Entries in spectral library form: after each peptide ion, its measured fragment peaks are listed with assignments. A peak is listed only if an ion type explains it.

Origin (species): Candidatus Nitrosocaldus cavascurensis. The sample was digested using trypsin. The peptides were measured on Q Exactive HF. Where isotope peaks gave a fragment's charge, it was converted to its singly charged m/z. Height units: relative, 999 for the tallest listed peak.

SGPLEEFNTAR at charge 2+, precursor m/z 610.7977
86.0968 210 L/I immonium
120.0809 29 F immonium
127.0866 29 GP-CO internal
145.0607 36 b(2)
155.0814 60 GP internal
175.1187 78 y(1)
183.1491 364 PL-CO internal
211.1440 138 PL internal
224.1025 30 b(3)-H2O
242.1132 309 b(3)
246.1557 38 y(2)
268.1655 29 GPL internal
327.2021 132 a(4)
340.1860 83 PLE internal
347.2027 44 y(3)
355.1973 48 b(4)
461.2459 102 y(4)
466.2300 36 b(5)-H2O
469.2293 32 PLEE internal
608.3138 315 y(5)
719.3406 37 y(6)-H2O
737.3560 650 y(6)
848.3845 113 y(7)-H2O
866.3990 999 y(7)
979.4824 393 y(8)
1058.5220 61 y(9)-H2O
1076.5359 415 y(9)
Probability: 0.99

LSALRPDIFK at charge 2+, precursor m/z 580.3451
84.0811 242 K-NH3 immonium
86.0968 877 L/I immonium
88.0396 94 D immonium
120.0807 501 F immonium
129.1021 363 y(1)-H2O
130.0861 246 y(1)-NH3
147.1126 482 y(1)
173.1284 245 a(2)
183.1126 124 b(2)-H2O
201.1232 167 b(2)
254.1496 53 b(3)-H2O
272.1606 49 b(3)
294.1805 328 y(2)
377.2164 45 b(7)²⁺
407.2655 116 y(3)
523.8032 77 y(9)²⁺
541.3468 77 b(5)
753.4238 905 b(7)
866.5062 455 b(8)
888.5259 46 y(7)
959.5690 157 y(8)
985.5807 155 a(9)
1013.5798 296 b(9)
1046.5966 286 y(9)
1159.6827 999 precursor
Probability: 0.99

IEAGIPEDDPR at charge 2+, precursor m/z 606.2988
86.0969 999 L/I immonium
175.1190 115 y(1)
215.1391 363 a(2)
242.1498 43 AGI internal
243.1339 168 b(2)
258.1085 50 EAG internal
272.1716 795 y(2)
296.1603 56 b(3)-H2O
343.1974 59 a(4)
371.1921 180 b(4)
457.1558 80 PEDD internal
728.3203 482 y(6)
898.4274 51 y(8)
969.4612 148 y(9)
Probability: 0.99

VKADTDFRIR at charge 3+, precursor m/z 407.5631
86.0969 87 L/I immonium
88.0397 12 D immonium
101.1077 12 K immonium
120.0810 73 F immonium
159.0765 17 AD-CO internal
175.1191 108 y(1)
187.0714 27 AD internal
211.1442 12 b(2)-NH3
228.1704 24 b(2)
287.6765 17 y(4)-NH3²⁺
288.2029 25 y(2)
315.1662 13 KAD internal
353.7022 15 y(5)²⁺
427.2776 23 y(3)-NH3
552.2989 17 y(9)-H2O²⁺
574.3442 38 y(4)-NH3
591.3721 765 y(4)
689.3701 29 y(5)-NH3
790.4156 29 y(6)-NH3
807.4470 301 y(6)
905.4443 29 y(7)-NH3
922.4728 105 y(7)
975.4979 36 y(8)-H2O
993.5106 999 y(8)
1104.5795 131 y(9)-NH3
1121.6060 457 y(9)
Probability: 0.99

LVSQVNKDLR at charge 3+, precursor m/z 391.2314
84.0811 81 K-NH3 immonium
86.0968 999 L/I immonium
87.0556 185 N immonium
101.0714 63 Q immonium
175.1189 88 y(1)
185.1648 662 a(2)
213.1596 103 b(2)
288.2026 937 y(2)
297.1553 41 VSQ-H2O internal
315.1659 74 VSQ internal
358.1751 64 NKD internal
403.2288 82 y(3)
427.7463 40 y(7)-H2O²⁺
471.7539 43 y(8)-NH3²⁺
510.2915 137 b(5)-NH3
531.3268 64 y(4)
645.3668 405 y(5)
744.4345 526 y(6)
855.4695 106 y(7)-NH3
872.4949 99 y(7)
959.5251 637 y(8)
1058.5942 235 y(9)
Probability: 0.99

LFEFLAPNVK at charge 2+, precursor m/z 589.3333
86.0967 999 L/I immonium
120.0807 682 F immonium
129.1018 50 y(1)-H2O
147.1125 101 y(1)
212.1026 144 PN internal
233.1644 826 a(2)
249.1225 103 FE-CO internal
261.1595 533 b(2)
277.1169 245 FE internal
311.1706 118 PNV internal
360.2237 59 y(3)
390.2010 146 b(3)
440.2489 70 y(4)-NH3
457.2759 871 y(4)
528.3127 421 y(5)
641.3950 280 y(6)
788.4644 359 y(7)
899.5006 53 y(8)-H2O
917.5061 427 y(8)
Probability: 0.99